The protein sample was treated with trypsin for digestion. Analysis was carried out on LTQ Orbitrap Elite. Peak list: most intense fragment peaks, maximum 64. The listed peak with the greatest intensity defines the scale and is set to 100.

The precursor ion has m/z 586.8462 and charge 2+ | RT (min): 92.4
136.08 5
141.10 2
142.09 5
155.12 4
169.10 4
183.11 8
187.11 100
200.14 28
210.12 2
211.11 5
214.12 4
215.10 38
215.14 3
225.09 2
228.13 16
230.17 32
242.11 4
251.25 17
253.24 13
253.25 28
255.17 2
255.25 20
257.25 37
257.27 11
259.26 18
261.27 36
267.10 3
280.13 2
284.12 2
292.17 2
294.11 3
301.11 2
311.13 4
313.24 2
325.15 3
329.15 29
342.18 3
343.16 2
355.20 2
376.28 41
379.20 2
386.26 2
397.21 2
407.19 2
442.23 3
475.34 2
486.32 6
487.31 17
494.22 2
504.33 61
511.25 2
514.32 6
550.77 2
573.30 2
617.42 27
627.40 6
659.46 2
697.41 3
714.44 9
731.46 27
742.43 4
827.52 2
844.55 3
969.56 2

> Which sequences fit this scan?
#1 DVNLNIQK[TMT6plex] [99%]

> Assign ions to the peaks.
  376.28 y1
  504.33 y2
  617.42 y3
  731.46 y4
  844.55 y5
  215.10 b2
  329.15 b3
  442.23 b4
  486.32 y2-H2O
  487.31 y2-NH3
  714.44 y4-NH3
  827.52 y5-NH3
  311.13 b3-H2O
  187.11 a2
  200.14 int(NL-CO)
  214.12 int(VN)
  228.13 int(NL)
  342.18 int(NLN)
  230.17 tag ion

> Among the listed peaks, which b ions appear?
b2, b3 and b4.

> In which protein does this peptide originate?
Transglutaminase 1 (MGAL_10B021275, A0A8B6FEN0), residues 75 to 82.

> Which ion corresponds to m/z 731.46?
m/z 731.46 is y4: the last 4 residues (NIQK), charge 1+.